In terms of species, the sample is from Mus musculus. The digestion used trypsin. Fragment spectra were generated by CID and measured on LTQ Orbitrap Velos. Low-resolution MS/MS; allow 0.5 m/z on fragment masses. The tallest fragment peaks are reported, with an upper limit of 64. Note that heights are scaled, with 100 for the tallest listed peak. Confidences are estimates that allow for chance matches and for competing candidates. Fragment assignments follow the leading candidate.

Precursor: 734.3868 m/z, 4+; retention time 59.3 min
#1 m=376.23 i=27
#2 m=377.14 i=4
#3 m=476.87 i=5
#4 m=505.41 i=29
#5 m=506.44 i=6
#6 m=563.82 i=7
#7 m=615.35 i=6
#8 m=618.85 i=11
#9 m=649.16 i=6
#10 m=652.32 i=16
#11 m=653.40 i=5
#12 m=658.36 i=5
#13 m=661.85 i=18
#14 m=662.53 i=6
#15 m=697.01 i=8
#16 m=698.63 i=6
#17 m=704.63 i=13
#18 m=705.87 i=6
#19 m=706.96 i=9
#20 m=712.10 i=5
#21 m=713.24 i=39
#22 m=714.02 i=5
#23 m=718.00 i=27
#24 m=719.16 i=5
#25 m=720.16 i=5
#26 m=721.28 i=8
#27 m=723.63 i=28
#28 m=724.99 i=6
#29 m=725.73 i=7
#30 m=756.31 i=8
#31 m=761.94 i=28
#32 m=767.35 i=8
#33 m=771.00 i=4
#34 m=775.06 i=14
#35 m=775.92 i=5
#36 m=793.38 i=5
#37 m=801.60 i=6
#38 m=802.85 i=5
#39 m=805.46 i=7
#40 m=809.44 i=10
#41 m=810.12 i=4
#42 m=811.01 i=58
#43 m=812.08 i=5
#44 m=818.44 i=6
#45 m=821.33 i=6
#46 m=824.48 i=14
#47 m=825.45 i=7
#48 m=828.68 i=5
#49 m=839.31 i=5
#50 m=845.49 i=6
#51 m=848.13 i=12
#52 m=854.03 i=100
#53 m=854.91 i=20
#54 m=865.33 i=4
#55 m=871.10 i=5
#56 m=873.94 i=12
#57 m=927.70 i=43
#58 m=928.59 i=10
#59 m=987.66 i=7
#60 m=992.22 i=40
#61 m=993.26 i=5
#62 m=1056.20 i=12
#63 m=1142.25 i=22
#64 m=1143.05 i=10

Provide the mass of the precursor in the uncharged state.
2933.518 Da = 4 × (m/z − 1.00728).

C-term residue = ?
Lysine (K).

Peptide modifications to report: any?
Yes; a TMT 6/10/11-plex tag on the N-terminus, a TMT 6/10/11-plex tag on K2 and a TMT 6/10/11-plex tag on K19.

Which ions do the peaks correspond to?
- y1 +K[TMT6plex], 376.23
- y2 +E, 505.41
- y3 +F, 652.32
- y4 +D, 767.35
- y5 +G, 824.48
- b8++, 718.00
- b9++ +N, 775.06
- b10++ +S, 818.44
- b11++ +A, 854.03
- b12++ +F, 927.70
- b13++ +E, 992.22
- b14++ +Q, 1056.20
- b16++ +GD, 1142.25
- b10-H2O++, 809.44
- y1 isotope, 377.14
- y2 isotope, 506.44
- y3 isotope, 653.40
- y5 isotope, 825.45

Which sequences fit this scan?
[TMT6plex]-QK[TMT6plex]EFTDNINSAFEQGDFEK[TMT6plex]
P(correct): 99%
Competing matches: nothing close

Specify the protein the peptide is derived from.
Iron-sulfur cluster co-chaperone protein HscB (Hscb, Q8K3A0), residues 191 to 209.

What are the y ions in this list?
y1, y2, y3, y4 and y5.

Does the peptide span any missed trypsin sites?
1 missed, following K2.